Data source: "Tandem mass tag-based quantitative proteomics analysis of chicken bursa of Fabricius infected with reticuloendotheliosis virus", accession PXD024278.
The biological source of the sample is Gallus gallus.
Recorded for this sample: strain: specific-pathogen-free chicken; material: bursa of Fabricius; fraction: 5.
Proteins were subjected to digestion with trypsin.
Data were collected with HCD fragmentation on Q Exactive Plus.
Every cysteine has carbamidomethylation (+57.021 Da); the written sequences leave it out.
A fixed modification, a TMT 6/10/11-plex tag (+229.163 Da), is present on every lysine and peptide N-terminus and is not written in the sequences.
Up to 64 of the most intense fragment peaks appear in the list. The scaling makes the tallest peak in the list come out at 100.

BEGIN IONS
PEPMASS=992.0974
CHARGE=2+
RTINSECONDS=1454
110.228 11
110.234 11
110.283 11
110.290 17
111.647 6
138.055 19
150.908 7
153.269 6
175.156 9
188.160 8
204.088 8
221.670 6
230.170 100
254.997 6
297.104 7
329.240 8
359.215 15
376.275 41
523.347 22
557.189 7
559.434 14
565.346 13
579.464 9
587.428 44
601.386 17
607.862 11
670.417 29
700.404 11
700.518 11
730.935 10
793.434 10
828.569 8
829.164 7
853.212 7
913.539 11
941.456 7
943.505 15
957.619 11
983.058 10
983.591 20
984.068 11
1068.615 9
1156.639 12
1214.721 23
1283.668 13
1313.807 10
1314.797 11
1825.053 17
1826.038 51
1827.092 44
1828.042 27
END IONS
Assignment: KLQEQEVFFK (prob. 0.99)
Molecular formula: C85[13C]12H154N17[15N]3O23 | Precursor error: -0.3 ppm | Matched intensity: 44% | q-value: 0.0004 | Precursor neutral mass: 1982.180 Da
Peak identities:
ion	m/z
tag ion	230.170
y1+	376.275
y2+	523.347
a1+	559.434
b1+	587.428
b6++	607.862
y3+	670.417
b2+	700.518
b8++	730.935
b3+	828.569
b4+	957.619
precursor-NH3++	983.591
b6+	1214.721
y8+	1283.668
b7+	1313.807